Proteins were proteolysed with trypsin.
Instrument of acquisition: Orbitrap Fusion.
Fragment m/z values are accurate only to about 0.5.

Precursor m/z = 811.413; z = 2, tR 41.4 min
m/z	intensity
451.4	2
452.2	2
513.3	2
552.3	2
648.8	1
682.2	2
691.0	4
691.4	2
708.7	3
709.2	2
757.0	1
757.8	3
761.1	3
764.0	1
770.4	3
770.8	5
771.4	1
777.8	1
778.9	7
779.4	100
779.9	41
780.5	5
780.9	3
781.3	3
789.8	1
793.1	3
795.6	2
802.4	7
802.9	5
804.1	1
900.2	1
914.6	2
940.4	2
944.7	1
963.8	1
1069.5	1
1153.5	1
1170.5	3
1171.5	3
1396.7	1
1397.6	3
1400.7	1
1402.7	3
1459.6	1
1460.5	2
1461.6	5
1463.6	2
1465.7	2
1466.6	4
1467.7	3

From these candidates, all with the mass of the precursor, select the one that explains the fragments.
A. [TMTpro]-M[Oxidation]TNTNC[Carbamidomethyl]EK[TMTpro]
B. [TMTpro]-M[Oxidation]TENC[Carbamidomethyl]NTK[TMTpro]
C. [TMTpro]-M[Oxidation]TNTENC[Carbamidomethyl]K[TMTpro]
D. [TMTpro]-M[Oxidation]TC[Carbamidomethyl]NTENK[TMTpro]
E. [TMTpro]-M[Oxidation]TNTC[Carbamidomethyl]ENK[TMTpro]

Chosen: B ([TMTpro]-M[Oxidation]TENC[Carbamidomethyl]NTK[TMTpro]). Compare the matched b and y ions: 5 for A, 8 for B, 5 for C, 6 for D and 5 for E.

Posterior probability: 0.99
Labelled peaks: 779.4 (b4-NH3), 802.4 (prec-H2O++), 1171.5 (b7), 1170.5 (y7), 552.3 (y2), 452.2 (b1)